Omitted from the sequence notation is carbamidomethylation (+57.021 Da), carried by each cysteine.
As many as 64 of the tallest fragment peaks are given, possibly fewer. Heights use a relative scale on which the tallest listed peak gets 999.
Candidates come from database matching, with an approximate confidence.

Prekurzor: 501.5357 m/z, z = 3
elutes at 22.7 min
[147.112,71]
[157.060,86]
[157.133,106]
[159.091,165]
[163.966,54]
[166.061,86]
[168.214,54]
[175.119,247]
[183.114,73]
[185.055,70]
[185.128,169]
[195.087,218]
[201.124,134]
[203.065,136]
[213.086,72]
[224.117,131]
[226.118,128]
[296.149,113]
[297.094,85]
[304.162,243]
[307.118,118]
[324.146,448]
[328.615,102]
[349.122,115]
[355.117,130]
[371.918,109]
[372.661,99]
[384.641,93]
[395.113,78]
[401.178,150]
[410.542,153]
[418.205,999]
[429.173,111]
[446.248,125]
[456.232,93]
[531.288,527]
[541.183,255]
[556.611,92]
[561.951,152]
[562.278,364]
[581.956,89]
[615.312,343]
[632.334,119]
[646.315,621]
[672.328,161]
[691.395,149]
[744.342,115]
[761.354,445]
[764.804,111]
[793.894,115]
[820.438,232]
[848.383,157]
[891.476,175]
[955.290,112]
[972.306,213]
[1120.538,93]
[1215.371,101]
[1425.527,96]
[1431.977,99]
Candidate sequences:
1. CGHGENSDDLNER - confident, 99%
Elemental formula: C56H87N21O26S
Calculated mass: 1501.5852 Da
Intensity explained: 39%
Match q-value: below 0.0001
Protein match: Phosphatidylinositol-3,5-bisphosphate 3-phosphatase MTMR3 (MTMR3, Q13615)
Species: Homo sapiens
Precursor neutral mass: 1501.585 Da
Residues the ladder does not order: C1-H3, G4-E5, N6-D8
Explained peaks: 175.119 = y_1, 185.055 = int. SD-H2O, 195.087 = int. GH, 203.065 = int. SD, 304.162 = y_2, 355.117 = b_3, 372.661 = y_6-NH3^2+, 401.178 = y_3-NH3, 418.205 = y_3, 531.288 = y_4, 541.183 = b_5, 646.315 = y_5, 955.290 = b_9-NH3, 972.306 = b_9

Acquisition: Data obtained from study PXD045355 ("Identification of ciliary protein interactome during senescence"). The biological material was derived from Homo sapiens. The study asks how the ciliary protein FBF1 moves from the ciliary base to the nucleus during senescence in stressed renal epithelial cells. BirA-based proximity labelling with FBF1 as bait (compared with BirA alone) was done in unirradiated cells and 10 days after ionizing radiation. APEX2 proximity labelling with CENEXIN1 (ODF2) as bait (compared with APEX2 alone) identified further interactors. Recorded for this sample: strain: RPTEC/TERT1; material: renal proximal tubular epithelial cells; genotype: APEX2 only; extract: streptavidin enrichment of biotinylated proteins. The digesting enzyme was trypsin. Spectra were acquired on Q Exactive.